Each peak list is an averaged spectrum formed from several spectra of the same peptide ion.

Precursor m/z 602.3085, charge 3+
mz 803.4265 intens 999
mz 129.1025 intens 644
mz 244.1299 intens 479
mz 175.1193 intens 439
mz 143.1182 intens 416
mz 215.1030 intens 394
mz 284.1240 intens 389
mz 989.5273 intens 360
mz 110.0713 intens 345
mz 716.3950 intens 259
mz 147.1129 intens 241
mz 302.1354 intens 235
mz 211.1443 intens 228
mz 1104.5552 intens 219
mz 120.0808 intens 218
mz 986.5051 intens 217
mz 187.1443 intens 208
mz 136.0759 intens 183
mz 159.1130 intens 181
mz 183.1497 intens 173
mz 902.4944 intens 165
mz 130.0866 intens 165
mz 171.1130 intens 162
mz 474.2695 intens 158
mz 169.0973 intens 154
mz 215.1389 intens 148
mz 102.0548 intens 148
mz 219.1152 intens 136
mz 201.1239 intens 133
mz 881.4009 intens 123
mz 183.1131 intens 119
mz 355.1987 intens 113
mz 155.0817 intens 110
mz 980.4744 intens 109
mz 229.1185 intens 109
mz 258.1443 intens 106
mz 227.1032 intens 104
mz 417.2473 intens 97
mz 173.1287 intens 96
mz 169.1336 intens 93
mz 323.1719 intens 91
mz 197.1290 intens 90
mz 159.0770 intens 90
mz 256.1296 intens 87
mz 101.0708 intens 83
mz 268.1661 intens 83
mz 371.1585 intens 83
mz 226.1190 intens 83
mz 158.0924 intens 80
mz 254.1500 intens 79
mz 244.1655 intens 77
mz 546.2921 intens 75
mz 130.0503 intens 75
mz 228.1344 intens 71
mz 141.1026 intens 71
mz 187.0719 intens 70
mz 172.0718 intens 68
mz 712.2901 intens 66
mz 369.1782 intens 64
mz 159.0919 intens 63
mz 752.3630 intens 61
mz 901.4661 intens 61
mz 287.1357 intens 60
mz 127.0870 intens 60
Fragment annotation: y7 = 803.4265, y1 = 175.1193, int(DSV-H2O) = 284.1240, y9 = 989.5273, y6 = 716.3950, int(DSV) = 302.1354, y10 = 1104.5552, y8 = 902.4944, a1 = 102.0548, int(SLG) = 258.1443, y3 = 417.2473, imm. Q = 101.0708, y1-NH3 = 158.0924, y4 = 546.2921, a3 = 287.1357
Peptide: EQGVK[+45.9877]LDSVSLGEIER (confidence 0.99)
Mods: methylthio (MMTS) blocking on K5 | Molecular formula: C75H129N21O28S | Calculated mass: 1803.9037 Da | Explained intensity: 33% | Bonds covered: 8 of 15

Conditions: Sample organism: Escherichia coli. Fragmentation mode: HCD.